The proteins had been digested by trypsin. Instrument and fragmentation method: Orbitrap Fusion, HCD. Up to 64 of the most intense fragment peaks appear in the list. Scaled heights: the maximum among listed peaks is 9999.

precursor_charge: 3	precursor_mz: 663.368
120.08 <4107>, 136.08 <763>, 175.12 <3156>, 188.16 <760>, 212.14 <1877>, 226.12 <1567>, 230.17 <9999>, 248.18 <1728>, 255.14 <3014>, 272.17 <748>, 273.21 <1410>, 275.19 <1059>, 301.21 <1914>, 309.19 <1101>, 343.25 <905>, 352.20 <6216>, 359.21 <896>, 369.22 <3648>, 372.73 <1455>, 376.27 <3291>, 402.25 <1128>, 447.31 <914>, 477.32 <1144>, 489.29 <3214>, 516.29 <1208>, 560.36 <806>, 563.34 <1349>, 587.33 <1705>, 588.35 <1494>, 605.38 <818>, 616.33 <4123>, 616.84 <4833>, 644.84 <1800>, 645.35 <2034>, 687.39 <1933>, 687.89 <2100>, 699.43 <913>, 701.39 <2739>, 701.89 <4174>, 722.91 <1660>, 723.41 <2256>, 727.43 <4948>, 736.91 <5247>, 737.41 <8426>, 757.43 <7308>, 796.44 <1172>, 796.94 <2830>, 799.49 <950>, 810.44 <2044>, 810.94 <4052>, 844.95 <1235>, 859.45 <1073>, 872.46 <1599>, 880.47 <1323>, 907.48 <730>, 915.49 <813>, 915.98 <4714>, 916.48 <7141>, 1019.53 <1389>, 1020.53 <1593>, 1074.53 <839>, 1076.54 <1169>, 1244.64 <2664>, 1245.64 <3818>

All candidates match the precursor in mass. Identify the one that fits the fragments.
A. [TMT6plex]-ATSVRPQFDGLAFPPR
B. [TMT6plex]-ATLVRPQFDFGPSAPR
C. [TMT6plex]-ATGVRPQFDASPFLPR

[TMT6plex]-ATSVRPQFDGLAFPPR, candidate A. b and y ions matched: 19 for A, 5 for B and 5 for C.

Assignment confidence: secure, 99%
Fragment annotation:
- y1, 175.12
- y2, 272.17
- y3, 369.22
- y4, 516.29
- y5, 587.33
- y7, 757.43
- y8, 872.46
- y9, 1019.53
- y11, 1244.64
- b1, 301.21
- b2, 402.25
- b3, 489.29
- b4, 588.35
- b5^2+, 372.73
- b9^2+, 616.33
- b10^2+, 644.84
- b11^2+, 701.39
- b12^2+, 736.91
- b13^2+, 810.44
- y2-17, 255.14
- y3-17, 352.20
- b5-17, 727.43
- a1, 273.21
- a4, 560.36
- internal PQ, 226.12
- imm. F, 120.08
- intact tag, 230.17
- b9^2+ 13C, 616.84
- b10^2+ 13C, 645.35
- b11^2+ 13C, 701.89
- b12^2+ 13C, 737.41
- y9 13C, 1020.53
- y11 13C, 1245.64